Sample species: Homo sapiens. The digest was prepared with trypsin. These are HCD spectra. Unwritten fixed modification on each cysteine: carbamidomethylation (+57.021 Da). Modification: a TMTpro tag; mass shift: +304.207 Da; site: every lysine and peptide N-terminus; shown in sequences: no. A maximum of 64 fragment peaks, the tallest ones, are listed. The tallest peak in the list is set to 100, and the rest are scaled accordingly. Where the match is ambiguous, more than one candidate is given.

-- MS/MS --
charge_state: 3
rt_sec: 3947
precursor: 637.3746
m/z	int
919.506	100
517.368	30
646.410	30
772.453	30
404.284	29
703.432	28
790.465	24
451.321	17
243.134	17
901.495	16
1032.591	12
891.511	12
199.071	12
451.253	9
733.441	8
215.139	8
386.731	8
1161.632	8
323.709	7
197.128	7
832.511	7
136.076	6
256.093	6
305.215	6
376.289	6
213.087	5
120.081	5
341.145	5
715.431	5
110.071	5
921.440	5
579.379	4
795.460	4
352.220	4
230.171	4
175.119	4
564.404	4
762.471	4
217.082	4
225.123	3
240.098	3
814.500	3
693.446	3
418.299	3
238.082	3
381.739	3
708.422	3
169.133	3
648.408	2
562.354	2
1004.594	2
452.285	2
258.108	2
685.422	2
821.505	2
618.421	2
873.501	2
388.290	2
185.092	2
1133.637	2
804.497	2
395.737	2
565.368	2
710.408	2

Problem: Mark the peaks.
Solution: 451.321 (y1 +K) | 579.379 (y2 +Q) | 708.422 (y3 +E) | 404.284 (b1 +V) | 517.368 (b2 +L) | 646.410 (b3 +E) | 733.441 (b4 +S) | 832.511 (b5 +V) | 562.354 (y2-NH3) | 715.431 (b4-H2O) | 814.500 (b5-H2O) | 376.289 (a1) | 618.421 (a3) | 305.215 (tag ion)

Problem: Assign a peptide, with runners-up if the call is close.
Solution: VLESVIEQEQK [secure]

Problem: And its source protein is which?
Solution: Retinoblastoma-like protein 2 (RBL2, Q08999), residues 502 to 512.

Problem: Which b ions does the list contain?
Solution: b1, b2, b3, b4 and b5.

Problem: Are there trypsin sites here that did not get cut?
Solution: Missed cleavages: none.

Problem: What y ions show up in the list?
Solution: y1, y2 and y3.